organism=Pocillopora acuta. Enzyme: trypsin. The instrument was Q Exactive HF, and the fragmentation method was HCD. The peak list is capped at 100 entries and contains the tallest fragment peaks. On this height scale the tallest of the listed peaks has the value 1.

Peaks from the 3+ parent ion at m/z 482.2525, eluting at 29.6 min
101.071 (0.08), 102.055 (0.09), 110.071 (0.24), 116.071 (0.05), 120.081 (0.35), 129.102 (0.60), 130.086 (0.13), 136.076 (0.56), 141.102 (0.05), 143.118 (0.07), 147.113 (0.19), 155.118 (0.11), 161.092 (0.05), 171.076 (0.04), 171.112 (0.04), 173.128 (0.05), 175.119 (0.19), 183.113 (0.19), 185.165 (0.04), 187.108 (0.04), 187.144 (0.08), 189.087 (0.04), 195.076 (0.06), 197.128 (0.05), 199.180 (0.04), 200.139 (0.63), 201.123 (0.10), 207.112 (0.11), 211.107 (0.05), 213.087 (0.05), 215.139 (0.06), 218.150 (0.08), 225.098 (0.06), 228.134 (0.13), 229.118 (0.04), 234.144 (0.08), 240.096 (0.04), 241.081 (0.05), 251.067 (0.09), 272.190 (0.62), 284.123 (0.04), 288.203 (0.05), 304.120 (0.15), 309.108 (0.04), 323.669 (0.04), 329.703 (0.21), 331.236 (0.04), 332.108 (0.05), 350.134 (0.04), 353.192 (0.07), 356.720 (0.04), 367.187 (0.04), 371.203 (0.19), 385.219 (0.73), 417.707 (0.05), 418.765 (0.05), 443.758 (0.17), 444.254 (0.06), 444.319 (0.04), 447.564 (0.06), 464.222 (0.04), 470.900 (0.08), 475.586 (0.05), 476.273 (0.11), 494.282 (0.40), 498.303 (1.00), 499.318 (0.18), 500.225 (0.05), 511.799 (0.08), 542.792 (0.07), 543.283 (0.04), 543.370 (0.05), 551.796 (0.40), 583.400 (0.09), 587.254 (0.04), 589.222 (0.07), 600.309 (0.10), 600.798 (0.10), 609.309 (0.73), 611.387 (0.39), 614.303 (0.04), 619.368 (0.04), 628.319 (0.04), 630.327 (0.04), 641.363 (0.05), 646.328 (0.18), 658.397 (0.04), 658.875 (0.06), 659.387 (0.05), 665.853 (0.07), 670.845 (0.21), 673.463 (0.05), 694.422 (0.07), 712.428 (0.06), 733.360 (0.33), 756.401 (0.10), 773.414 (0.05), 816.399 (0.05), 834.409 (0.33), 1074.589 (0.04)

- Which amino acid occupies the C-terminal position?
  Arginine, symbol R.

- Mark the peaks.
  175.119 y1, 288.203 y2, 543.370 y4, 272.190 y4++, 658.397 y5, 329.703 y5++, 443.758 y7++, 494.282 y8++, 551.796 y9++, 609.309 y10++, 665.853 y11++, 228.134 b2, 756.401 y6-NH3, 542.792 y9-H2O++, 543.283 y9-NH3++, 600.309 y10-H2O++, 600.798 y10-NH3++, 211.107 b2-NH3, 200.139 a2, 332.108 int DDT

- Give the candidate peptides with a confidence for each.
  1. NLDDTIDDVRLR, confident, 99%
Further peaks fit a co-eluting peptide: RLDILTSFQHSK, charge 3, m/z 482.27; its peaks: 147.113 y1, 234.144 y2, 371.203 y3, 385.219 b3, 498.303 b4, 611.387 b5, 646.328 y5, 733.360 y6, 834.409 y7, 1074.589 b9